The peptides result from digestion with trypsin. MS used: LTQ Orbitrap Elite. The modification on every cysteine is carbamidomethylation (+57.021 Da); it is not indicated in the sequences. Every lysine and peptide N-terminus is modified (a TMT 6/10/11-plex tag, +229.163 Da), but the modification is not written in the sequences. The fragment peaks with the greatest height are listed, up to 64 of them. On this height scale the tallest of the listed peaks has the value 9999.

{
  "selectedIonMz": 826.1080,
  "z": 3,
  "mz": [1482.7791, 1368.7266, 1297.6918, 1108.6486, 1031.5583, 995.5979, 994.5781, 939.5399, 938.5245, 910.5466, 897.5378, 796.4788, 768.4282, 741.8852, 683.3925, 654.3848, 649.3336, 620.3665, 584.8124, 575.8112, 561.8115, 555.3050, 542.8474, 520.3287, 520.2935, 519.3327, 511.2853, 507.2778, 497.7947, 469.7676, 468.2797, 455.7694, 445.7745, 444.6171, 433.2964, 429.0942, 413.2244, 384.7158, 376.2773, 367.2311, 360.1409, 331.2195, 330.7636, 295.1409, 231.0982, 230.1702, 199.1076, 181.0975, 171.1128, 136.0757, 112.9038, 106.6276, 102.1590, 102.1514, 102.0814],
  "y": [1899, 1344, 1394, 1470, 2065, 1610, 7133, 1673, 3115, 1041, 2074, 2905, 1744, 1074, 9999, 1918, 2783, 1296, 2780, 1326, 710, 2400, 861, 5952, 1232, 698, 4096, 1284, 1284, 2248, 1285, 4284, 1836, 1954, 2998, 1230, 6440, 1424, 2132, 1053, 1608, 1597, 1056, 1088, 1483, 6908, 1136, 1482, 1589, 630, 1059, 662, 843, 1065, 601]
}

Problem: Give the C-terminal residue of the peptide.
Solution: The residue is lysine (K).

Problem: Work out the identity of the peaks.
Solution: 376.2773 is y1, 433.2964 is y2, 520.3287 is y3, 683.3925 is y4, 796.4788 is y5, 897.5378 is y6, 994.5781 is y7, 497.7947 is y7^2, 331.2195 is b1, 468.2797 is b2, 555.3050 is b3, 654.3848 is b4, 768.4282 is b5, 384.7158 is b5^2, 413.2244 is b6^2, 938.5245 is b7, 469.7676 is b7^2, 520.2935 is b8^2, 584.8124 is b9^2, 649.3336 is b10^2, 741.8852 is b12^2, 511.2853 is b8-H2O^2, 575.8112 is b9-H2O^2, 171.1128 is GI internal, 181.0975 is PT-H2O internal, 199.1076 is PT internal, 231.0982 is TE internal, 360.1409 is TEE internal, 136.0757 is imm. Y, 230.1702 is cleaved tag

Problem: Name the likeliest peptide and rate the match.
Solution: THSVNGITEEANPTIYSGK - 99%

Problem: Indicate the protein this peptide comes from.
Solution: Cold shock domain-containing protein E1 (Csde1, P18395), residues 582 to 600 (other genes whose proteins hold it: 1).